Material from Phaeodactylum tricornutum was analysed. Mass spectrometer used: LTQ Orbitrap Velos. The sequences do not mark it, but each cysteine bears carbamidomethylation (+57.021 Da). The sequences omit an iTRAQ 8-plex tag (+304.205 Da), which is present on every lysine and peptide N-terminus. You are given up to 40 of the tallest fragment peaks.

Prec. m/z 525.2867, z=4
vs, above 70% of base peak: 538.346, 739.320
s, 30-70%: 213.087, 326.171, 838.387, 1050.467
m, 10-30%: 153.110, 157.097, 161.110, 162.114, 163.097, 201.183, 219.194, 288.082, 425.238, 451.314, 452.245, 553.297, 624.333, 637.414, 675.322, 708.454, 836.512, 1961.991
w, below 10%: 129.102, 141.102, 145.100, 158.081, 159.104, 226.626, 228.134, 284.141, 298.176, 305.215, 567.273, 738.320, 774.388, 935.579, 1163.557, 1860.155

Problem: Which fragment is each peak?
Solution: 451.31 y1 +K, 538.35 y2 +S, 637.41 y3 +V, 708.45 y4 +A, 836.51 y5 +Q, 935.58 y6 +V, 452.25 b1 +M[Oxidation], 567.27 b2 +D, 739.32 b4 +GD, 838.39 b5 +V, 1050.47 b7 +PD, 1163.56 b8 +I, 675.32 b4-CH4SO, 774.39 b5-CH4SO, 213.09 int PD, 228.13 int VQ, 288.08 int DGD, 326.17 int PDI, 425.24 int VPDI, 553.30 int PDIVQ, 624.33 int PDIVQA, 305.22 whole tag

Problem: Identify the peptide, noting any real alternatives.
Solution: M[Oxidation]DGDVPDIVQAVSK 99%

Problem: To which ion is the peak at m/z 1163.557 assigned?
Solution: Ion b8 is the peak at m/z 1163.557: the first 8 residues (MDGDVPDI), charge 1+.

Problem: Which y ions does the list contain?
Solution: y1, y2, y3, y4, y5 and y6.